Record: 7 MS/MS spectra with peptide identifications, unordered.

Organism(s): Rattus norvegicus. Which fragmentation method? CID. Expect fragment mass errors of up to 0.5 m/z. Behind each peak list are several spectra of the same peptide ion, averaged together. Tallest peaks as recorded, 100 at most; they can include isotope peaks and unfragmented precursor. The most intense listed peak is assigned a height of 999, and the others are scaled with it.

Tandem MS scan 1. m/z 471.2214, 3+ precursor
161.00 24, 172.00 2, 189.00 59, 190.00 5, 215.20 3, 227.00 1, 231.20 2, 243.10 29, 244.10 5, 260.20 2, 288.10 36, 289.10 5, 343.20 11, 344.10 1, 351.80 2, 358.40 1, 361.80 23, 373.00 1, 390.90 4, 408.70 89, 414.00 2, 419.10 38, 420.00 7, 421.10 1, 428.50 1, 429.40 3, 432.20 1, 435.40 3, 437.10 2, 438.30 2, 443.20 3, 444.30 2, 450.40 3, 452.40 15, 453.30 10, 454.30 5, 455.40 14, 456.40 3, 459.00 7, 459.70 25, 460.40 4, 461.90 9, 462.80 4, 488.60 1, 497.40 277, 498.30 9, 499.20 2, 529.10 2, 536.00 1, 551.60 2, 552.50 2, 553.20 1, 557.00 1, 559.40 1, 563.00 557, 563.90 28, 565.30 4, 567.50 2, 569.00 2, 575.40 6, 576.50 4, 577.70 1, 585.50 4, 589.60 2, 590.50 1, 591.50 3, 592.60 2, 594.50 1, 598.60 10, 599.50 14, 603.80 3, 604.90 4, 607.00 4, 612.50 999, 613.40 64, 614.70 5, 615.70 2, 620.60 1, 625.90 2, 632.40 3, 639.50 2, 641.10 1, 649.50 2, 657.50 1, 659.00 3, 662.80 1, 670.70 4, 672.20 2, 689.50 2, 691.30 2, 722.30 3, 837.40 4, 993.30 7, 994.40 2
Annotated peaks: 361.80 is y5²⁺; 497.40 is y8²⁺ +GVD; 563.00 is y9²⁺ +M; 612.50 is y10²⁺ +V; 408.70 is y10³⁺; 189.00 is b2 +GM; 459.70 is y7-H2O²⁺; 161.00 is a2
Putative peptide: GMVMGVDFHYQK - 0.90
Chemical formula: C63H94N16O17S2
Protein match: Low-density lipoprotein receptor-related protein 2 (Lrp2, P98158)
Taxon: Rattus norvegicus
Stretches of unproven order: G1-M2, G5-D7, F8-K12

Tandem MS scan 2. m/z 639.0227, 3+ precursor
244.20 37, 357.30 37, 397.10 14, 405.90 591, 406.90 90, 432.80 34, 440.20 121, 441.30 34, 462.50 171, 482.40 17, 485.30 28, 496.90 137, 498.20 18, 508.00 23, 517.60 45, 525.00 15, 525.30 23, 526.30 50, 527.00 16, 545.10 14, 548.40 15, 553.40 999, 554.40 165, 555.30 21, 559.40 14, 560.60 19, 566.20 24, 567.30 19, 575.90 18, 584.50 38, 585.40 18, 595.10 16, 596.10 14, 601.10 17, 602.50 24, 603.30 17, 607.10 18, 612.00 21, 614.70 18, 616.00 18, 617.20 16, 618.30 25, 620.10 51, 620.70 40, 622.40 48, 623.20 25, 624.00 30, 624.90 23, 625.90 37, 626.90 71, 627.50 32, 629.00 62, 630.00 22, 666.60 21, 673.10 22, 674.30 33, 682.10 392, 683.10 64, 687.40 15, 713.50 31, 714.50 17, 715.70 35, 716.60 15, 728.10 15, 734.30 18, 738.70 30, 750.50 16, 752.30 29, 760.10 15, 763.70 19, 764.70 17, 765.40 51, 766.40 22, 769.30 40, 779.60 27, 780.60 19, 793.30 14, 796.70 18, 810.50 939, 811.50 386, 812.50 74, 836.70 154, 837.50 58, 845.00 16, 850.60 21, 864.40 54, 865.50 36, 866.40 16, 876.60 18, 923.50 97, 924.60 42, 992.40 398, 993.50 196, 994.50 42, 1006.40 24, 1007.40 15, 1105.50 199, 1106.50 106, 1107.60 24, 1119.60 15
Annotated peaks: 244.20 is y2 +PK; 485.30 is y4 +QL; 713.50 is y6 +EV; 810.50 is y7 +P; 405.90 is y7²⁺; 923.50 is y8 +L; 462.50 is y8²⁺; 526.30 is y9²⁺ +Q; 682.10 is y12²⁺ +PDV; 440.20 is b5; 765.40 is b8 +IPD; 864.40 is b9 +V; 432.80 is b9²⁺; 992.40 is b10 +Q; 496.90 is b10²⁺; 1105.50 is b11 +L; 836.70 is b16²⁺; 553.40 is b11²⁺ or b6; 441.30 is b5 13C; 714.50 is y6 13C; 766.40 is b8 13C; 811.50 is y7 13C; 865.50 is b9 13C; 924.60 is y8 13C; 993.50 is b10 13C; 1106.50 is b11 13C
Putative peptide: APEAAIPDVQLPEVQLPK - 0.99
Chemical formula: C87H143N21O27
Protein match: Periaxin (Prx, Q63425)
Taxon: Rattus norvegicus
Stretches of unproven order: A1-A5, P7-D8, E13-V14, Q15-L16, P17-K18

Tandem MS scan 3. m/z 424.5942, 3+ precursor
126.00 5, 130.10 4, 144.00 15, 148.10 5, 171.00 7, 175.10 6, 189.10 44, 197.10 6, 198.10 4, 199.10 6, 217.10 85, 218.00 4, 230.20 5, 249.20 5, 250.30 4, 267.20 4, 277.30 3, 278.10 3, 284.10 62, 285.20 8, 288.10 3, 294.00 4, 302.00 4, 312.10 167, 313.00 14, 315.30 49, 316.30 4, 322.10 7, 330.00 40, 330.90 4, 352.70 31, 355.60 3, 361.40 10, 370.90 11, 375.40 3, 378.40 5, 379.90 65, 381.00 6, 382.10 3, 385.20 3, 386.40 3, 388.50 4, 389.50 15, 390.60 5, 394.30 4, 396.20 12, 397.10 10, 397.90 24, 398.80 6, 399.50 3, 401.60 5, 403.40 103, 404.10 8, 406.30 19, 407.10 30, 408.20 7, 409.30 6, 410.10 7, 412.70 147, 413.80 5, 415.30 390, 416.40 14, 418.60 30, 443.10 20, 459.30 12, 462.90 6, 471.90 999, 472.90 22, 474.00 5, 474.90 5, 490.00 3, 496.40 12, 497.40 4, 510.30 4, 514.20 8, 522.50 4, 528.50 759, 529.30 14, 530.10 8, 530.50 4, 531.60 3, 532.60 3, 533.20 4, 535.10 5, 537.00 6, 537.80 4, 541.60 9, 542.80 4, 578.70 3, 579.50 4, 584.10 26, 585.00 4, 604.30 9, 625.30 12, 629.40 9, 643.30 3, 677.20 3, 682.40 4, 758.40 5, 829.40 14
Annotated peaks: 415.30 is y7²⁺; 471.90 is y8²⁺ +L; 528.50 is y9²⁺ +L; 352.70 is y9³⁺; 217.10 is b2 +ES; 330.00 is b3 +L; 443.10 is b4 +L; 315.30 is b6²⁺ +VS; 312.10 is b3-H2O; 189.10 is a2; 418.60 is p-H2O³⁺
Putative peptide: ESLLVSVQRLK - 0.90
Chemical formula: C56H102N16O17
Protein match: Nuclear distribution protein nudE-like 1 (Ndel1, Q78PB6)
Taxon: Rattus norvegicus
Stretches of unproven order: E1-S2, V5-S6, V7-K11

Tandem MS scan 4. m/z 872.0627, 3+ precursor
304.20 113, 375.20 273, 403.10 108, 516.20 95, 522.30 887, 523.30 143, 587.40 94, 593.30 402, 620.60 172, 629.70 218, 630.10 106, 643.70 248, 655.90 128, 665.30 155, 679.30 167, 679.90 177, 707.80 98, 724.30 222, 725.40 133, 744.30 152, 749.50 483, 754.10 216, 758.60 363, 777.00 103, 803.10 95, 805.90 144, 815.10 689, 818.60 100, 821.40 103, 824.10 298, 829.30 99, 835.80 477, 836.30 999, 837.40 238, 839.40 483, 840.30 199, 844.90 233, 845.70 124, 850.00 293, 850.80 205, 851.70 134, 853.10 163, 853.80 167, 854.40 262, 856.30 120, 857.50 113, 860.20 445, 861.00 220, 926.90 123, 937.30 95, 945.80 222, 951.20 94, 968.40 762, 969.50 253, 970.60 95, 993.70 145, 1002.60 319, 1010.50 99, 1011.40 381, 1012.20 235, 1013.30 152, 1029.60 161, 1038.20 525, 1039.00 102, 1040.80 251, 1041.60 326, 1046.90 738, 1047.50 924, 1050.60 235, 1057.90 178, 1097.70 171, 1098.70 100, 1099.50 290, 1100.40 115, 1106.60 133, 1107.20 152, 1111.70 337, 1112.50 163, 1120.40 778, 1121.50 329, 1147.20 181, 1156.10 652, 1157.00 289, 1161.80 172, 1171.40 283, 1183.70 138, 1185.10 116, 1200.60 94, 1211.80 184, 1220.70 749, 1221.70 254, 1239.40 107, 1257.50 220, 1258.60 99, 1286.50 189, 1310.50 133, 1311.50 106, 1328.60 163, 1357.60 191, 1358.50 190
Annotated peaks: 304.20 is y2 +ER; 375.20 is y3 +A; 522.30 is y4 +F; 593.30 is y5 +A; 724.30 is y6 +M; 839.40 is y7 +D; 968.40 is y8 +E; 1099.50 is y9 +M; 1200.60 is y10 +T; 1257.50 is y11 +G; 1328.60 is y12 +A; 803.10 is y14²⁺ +YI; 1106.60 is y21²⁺; 403.10 is b3 +C[Carbamidomethyl]LE; 516.20 is b4 +L; 1010.50 is b10; 587.40 is b11²⁺ +Y; 1357.60 is b13 +IA; 679.30 is b13²⁺; 707.80 is b14²⁺ +G; 758.60 is b15²⁺ +T; 824.10 is b16²⁺ +M; 1011.40 is b19²⁺ +EDM; 1046.90 is b20²⁺ +A; 1120.40 is b21²⁺ +F; 1156.10 is b22²⁺ +A; 1220.70 is b23²⁺ +E; 821.40 is y7-H2O; 749.50 is b15-H2O²⁺; 815.10 is b16-H2O²⁺; 1002.60 is b19-H2O²⁺; 1038.20 is b20-H2O²⁺; 1111.70 is b21-H2O²⁺; 1147.20 is b22-H2O²⁺; 523.30 is y4 13C; 725.40 is y6 13C; 840.30 is y7 13C; 969.50 is y8 13C; 1100.40 is y9 13C; 1258.60 is y11 13C; 1358.50 is b13 13C
Putative peptide: C[Carbamidomethyl]LELGAASAHYIAGTMEDMAFAER - 0.99
Chemical formula: C111H172N30O37S3
Protein match: 11-beta-hydroxysteroid dehydrogenase 1 (Hsd11b1, P16232)
Taxon: Rattus norvegicus
Stretches of unproven order: C1-E3, G5-H10

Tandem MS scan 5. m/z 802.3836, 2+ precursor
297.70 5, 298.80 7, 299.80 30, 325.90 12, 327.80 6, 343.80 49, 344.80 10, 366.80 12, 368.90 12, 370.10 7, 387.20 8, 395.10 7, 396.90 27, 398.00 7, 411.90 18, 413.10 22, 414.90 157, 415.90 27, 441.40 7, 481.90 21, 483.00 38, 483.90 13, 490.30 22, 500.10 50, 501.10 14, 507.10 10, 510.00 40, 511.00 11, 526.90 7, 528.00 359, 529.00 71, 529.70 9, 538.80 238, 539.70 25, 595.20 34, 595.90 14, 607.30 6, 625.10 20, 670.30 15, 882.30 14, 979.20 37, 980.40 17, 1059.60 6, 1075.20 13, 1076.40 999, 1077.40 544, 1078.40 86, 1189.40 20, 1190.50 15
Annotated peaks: 979.20 is y9; 490.30 is y9²⁺; 1076.40 is y10 +P; 538.80 is y10²⁺; 1189.40 is y11 +L; 595.20 is y11²⁺; 343.80 is b3 +DDL; 414.90 is b4 +A; 528.00 is b5 +L; 625.10 is b6 +P; 396.90 is b4-H2O; 510.00 is b5-H2O; 500.10 is a5; 398.00 is b4-H2O 13C; 415.90 is b4 13C; 511.00 is b5-H2O 13C; 529.00 is b5 13C; 1077.40 is y10 13C; 1190.50 is y11 13C
Putative peptide: DDLALPPPDYGTSSR - 0.90
Chemical formula: C69H106N18O26
Protein match: BAR/IMD domain-containing adapter protein 2 (Baiap2, Q6GMN2)
Taxon: Rattus norvegicus
Stretches of unproven order: D1-L3, P7-R15

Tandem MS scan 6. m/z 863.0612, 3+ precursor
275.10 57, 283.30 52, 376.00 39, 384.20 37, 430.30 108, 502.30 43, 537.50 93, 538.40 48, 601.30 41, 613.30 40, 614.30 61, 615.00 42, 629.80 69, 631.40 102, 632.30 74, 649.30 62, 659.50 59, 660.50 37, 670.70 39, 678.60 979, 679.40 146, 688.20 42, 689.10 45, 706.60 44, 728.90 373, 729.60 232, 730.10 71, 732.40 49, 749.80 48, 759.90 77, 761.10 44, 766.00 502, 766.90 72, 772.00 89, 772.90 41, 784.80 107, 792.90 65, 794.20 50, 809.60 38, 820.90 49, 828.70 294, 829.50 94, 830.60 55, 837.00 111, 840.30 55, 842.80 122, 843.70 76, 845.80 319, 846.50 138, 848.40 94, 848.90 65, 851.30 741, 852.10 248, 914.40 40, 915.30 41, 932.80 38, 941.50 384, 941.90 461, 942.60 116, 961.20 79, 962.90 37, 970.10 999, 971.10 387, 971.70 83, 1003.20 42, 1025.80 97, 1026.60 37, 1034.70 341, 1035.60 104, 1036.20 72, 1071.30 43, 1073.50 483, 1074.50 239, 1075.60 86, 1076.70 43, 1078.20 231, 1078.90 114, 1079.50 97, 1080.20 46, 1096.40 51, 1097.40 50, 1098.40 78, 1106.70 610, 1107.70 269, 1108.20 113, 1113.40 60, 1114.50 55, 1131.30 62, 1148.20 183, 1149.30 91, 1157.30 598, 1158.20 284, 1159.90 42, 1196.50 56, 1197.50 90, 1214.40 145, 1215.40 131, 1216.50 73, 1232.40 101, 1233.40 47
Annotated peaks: 430.30 is y4; 1073.50 is y10; 537.50 is y10²⁺; 629.80 is y12²⁺ +GK; 678.60 is y13²⁺ +P; 728.90 is y14²⁺ +T; 792.90 is y15²⁺ +Q; 828.70 is y16²⁺ +A; 941.90 is y18²⁺ +PE; 970.10 is y19²⁺ +G; 1034.70 is y20²⁺ +E; 1078.20 is y21²⁺ +S; 1106.70 is y22²⁺ +G; 1157.30 is y23²⁺ +T; 772.00 is y23³⁺; 275.10 is b2 +C[Carbamidomethyl]N; 376.00 is b3 +T; 649.30 is b6 +GSE; 1131.30 is b11; 1232.40 is b12 +T; 1079.50 is b21²⁺; 688.20 is b7-H2O; 914.40 is b9-H2O; 915.30 is b9-NH3; 1113.40 is b11-H2O; 1214.40 is y24²⁺ or b12-H2O; 1074.50 is y10 13C; 1233.40 is b12 13C
Putative peptide: C[Carbamidomethyl]NTGSEGPEAQTPGKPSTETQPGTR - 0.99
Chemical formula: C103H167N33O43S
Protein match: Membrane-associated phosphatidylinositol transfer protein 1 (Pitpnm1, Q5U2N3)
Taxon: Rattus norvegicus
Stretches of unproven order: C1-N2, P8-E9, G14-K15, P16-Q21, P22-R25

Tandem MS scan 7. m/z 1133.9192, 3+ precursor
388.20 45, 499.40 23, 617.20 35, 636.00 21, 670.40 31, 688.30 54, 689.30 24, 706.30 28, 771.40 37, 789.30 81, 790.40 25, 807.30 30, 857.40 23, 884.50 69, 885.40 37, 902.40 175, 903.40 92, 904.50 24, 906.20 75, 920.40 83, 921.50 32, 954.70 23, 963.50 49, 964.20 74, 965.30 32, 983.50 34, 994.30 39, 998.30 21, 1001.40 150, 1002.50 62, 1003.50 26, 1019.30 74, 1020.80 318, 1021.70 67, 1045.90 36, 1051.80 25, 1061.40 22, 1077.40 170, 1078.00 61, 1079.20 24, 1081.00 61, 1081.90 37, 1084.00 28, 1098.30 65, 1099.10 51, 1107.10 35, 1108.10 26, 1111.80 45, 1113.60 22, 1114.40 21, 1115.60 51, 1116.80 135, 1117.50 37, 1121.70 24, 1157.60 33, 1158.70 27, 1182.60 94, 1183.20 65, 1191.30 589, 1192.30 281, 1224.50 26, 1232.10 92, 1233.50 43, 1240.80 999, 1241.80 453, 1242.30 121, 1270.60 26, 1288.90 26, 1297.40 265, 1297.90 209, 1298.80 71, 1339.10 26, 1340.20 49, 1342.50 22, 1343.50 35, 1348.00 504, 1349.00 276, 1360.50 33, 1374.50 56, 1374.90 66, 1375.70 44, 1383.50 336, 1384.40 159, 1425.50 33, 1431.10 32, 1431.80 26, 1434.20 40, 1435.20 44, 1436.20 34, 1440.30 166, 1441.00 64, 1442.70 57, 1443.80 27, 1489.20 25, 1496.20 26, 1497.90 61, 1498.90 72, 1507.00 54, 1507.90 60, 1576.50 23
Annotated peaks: 857.40 is y8; 994.30 is y9 +H; 1270.60 is y11 +IY; 1383.50 is y12 +I; 963.50 is y17²⁺; 1020.80 is y18²⁺ +N; 1077.40 is y19²⁺ +L; 1191.30 is y21²⁺ +NN; 1240.80 is y22²⁺ +V; 1297.40 is y23²⁺ +L; 1348.00 is y24²⁺ +T; 706.30 is b7; 807.30 is b8 +T; 920.40 is b9 +L; 1019.30 is b10 +V; 1360.50 is b13 +NNL; 1442.70 is b26²⁺; 789.30 is b8-H2O; 902.40 is b9-H2O; 1001.40 is b10-H2O; 1342.50 is b13-H2O; 1182.60 is y21-NH3²⁺ or y21-H2O²⁺; 1232.10 is y22-NH3²⁺ or y22-H2O²⁺; 790.40 is b8-H2O 13C; 903.40 is b9-H2O 13C; 921.50 is b9 13C; 1002.50 is b10-H2O 13C; 1384.40 is y12 13C
Putative peptide: FTGSELATLVNNLNDAQDIIIYHELVQPSGK - 0.99
Chemical formula: C151H239N39O50
Protein match: Very low-density lipoprotein receptor (Vldlr, P98166)
Taxon: Rattus norvegicus
Stretches of unproven order: F1-A7, D15-I19, I21-Y22, E24-V26, Q27-K31